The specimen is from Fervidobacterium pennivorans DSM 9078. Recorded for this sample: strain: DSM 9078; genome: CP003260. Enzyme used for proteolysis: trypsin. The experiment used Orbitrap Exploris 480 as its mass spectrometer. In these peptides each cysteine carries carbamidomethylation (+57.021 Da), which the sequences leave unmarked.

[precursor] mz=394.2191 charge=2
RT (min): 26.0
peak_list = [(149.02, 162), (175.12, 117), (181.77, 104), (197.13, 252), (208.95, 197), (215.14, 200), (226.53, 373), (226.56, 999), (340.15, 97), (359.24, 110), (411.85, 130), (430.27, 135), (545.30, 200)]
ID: EIDAIAR (high); alternatively ELDAIAR (very low)
PTMs: none; Formula: C33H58N10O12; Theoretical neutral mass: 786.4236 Da; Precursor error: +0.1 ppm; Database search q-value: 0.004; Measured neutral mass: 786.424 Da; Order not shown by the fragments: E1-I2, I5-A6
Ion assignments, taking the likeliest candidate:
m/z 215.14: a2
m/z 545.30: y5
m/z 430.27: y4
m/z 175.12: y1
m/z 359.24: y3
m/z 340.15: b3-18